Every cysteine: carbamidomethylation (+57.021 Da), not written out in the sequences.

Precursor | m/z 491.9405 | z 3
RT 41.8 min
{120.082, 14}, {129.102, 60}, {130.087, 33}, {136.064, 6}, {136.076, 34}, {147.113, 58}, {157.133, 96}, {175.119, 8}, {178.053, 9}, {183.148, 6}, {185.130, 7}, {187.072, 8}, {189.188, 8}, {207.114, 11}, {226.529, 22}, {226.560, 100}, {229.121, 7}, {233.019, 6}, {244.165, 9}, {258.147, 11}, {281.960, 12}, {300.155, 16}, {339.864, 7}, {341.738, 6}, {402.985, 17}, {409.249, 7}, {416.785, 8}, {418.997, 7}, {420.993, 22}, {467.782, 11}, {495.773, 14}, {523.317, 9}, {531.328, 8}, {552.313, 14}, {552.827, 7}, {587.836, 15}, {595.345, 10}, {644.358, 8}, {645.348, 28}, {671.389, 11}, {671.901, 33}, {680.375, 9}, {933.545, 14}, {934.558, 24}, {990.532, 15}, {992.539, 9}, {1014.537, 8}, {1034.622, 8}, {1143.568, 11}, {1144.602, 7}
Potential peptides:
- AIDALGGRPLYAEK: 90%
Elemental formula: C66H108N18O20 | Mass error: +0.6 ppm | Intensity explained: 45% | Bond coverage: 5 of 13 | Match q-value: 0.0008 | Source protein: Phosphoribosylaminoimidazole carboxylase (FOMPIDRAFT_150158, S8F0B1) | Location: 173-186 | Observed mass: 1472.800 Da | Residues the ladder does not order: A1-I2, G6-E13
Assignments: {"129.102": "y(1)-H2O", "130.087": "y(1)-NH3", "136.076": "imm. Y", "147.113": "y(1)", "157.133": "a(2)", "185.130": "b(2)", "258.147": "y(2)-H2O", "300.155": "b(3)", "495.773": "y(9)^2+", "552.313": "y(10)^2+", "587.836": "y(11)^2+", "645.348": "y(12)^2+", "990.532": "y(9)"}

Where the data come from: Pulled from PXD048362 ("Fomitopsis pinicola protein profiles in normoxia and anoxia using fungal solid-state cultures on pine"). Sample from Fomitopsis pinicola. Cleavage enzyme: trypsin. Mass spectrometer used: Orbitrap Exploris 480.